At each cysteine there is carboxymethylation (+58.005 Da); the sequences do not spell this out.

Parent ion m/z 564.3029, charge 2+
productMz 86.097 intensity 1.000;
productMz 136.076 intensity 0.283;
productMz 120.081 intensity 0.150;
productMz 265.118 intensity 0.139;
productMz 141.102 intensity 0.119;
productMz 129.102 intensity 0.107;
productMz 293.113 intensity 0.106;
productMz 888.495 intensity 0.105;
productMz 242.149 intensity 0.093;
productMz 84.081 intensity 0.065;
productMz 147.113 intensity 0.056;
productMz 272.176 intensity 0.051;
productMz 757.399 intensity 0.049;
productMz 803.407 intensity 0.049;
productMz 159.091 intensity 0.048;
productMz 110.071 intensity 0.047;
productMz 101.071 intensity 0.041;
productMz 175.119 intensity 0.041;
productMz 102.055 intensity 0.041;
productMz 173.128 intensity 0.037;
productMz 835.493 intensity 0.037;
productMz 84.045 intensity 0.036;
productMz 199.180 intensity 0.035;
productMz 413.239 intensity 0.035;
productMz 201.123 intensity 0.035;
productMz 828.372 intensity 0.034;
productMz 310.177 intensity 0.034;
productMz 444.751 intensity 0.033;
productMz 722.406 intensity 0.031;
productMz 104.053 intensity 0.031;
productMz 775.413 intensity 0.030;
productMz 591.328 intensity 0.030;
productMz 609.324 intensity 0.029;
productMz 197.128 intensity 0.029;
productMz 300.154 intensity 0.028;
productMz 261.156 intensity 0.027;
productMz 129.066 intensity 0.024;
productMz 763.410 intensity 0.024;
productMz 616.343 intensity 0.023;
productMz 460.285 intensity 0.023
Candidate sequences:
- YELIADIYK (99%)
PTMs: none; Monoisotopic mass: 1126.5910 Da; Error: +0.2 ppm; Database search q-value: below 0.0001
Peak assignments: 84.045 [imm(E-H2O)], 84.081 [imm(K-NH3)], 86.097 [imm(L/I)], 102.055 [imm(E)], 129.102 [y1-H2O], 136.076 [imm(Y)], 147.113 [y1], 265.118 [a2], 293.113 [b2], 300.154 [internal IAD], 310.177 [y2], 413.239 [internal LIAD], 609.324 [y5], 722.406 [y6], 835.493 [y7]

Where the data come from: The study covers Callithrix jacchus and Mus musculus. Sample details: health: normal; time: adult; extract: postsynaptic density fraction. Enzyme used for proteolysis: trypsin. Spectra from Q Exactive HF-X, fragmentation method HCD.